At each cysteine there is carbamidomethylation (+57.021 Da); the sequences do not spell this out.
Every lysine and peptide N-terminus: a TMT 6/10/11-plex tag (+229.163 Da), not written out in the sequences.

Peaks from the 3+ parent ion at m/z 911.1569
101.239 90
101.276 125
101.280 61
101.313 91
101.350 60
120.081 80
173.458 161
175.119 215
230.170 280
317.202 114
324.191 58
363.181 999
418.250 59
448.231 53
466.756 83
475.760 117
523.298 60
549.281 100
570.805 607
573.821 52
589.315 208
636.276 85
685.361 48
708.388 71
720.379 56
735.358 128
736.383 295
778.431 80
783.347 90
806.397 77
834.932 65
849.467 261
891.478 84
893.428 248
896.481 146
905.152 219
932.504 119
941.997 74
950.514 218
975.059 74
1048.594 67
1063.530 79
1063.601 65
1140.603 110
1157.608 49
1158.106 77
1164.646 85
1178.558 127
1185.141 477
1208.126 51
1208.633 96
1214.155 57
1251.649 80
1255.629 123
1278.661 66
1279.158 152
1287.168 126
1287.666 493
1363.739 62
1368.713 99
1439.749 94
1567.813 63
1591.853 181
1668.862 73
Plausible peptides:
1. STGNFLTLTQAIDKFSADGMR 99%
Modifications: only the fixed ones
Precursor mass error: +2.6 ppm
Intensity explained: 67%
Order taken from the database: G3-N4, S16-D18, G19-M20
Peak labels: 363.18: y3; 570.81: y8^2; 1185.14: b18^2; 736.38: b5; 230.17: cleaved tag; 849.47: b6; 905.15: precursor-18^3; 950.51: b7; 175.12: y1; 589.32: b4; 1591.85: b13; 1255.63: y9; 932.50: b7-18; 317.20: b1; 1140.60: y8; 1368.71: y10; 1208.63: y20^2+i; 1439.75: y11; 783.35: y7; 1164.65: b9; 636.28: y6; 891.48: y14^2; 120.08: F immonium; 1158.11: y19^2+i; 975.06: b14^2; 942.00: y15^2; 1668.86: y13; 708.39: a5; 1048.59: b15^2; 1063.60: b8; 834.93: y13^2; 1567.81: y12; 1363.74: b11; 418.25: b2; 720.38: y11^2; 1208.13: y20^2; 1157.61: y19^2

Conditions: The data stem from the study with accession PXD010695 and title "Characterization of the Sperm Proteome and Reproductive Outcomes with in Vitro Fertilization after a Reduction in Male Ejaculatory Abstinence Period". The sample was obtained from Homo sapiens. Experimental condition: material: sperm from semen; clinical group: normal. Digestion enzyme: trypsin. Which instrument and fragmentation? Orbitrap Fusion and HCD.